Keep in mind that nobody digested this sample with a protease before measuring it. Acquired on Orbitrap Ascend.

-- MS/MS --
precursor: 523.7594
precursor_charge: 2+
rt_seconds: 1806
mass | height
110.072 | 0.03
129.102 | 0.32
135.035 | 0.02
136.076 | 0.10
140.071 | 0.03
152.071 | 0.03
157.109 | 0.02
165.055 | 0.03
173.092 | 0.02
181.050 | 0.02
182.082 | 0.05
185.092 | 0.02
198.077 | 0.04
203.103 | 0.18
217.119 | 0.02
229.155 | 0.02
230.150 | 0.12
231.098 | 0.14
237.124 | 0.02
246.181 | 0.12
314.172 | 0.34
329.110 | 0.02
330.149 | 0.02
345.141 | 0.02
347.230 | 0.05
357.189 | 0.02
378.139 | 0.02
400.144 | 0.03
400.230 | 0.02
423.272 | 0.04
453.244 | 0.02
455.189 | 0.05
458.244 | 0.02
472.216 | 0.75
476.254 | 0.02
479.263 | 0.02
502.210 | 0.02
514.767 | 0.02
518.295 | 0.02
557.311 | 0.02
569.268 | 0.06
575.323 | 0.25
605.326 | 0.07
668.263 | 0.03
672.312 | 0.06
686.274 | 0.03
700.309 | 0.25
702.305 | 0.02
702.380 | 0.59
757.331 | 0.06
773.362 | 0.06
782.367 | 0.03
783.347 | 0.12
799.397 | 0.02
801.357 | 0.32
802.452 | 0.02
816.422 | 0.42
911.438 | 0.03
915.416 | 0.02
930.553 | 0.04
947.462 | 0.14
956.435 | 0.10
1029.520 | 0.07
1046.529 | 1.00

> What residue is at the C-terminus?
Leucine or isoleucine, L/I.

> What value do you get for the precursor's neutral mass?
1045.504 Da, calculated as (m/z − 1.00728) × 2.

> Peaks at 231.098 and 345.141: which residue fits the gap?
The gap equals 114.043 and corresponds to asparagine (N), which has a residue mass of 114.043.

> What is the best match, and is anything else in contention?
TENPSTREI
Estimated confidence: firm

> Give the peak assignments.
518.295 y4 | 605.326 y5 | 702.380 y6 | 816.422 y7 | 231.098 b2 | 345.141 b3 | 915.416 b8 | 799.397 y7-17 | 203.103 a2
Likely interfering peptide: READPMTKV, 2+, precursor 523.77. Ions: 246.181 y2 | 347.230 y3 | 357.189 b3 | 472.216 b4 | 569.268 b5 | 575.323 y5 | 700.309 b6 | 801.357 b7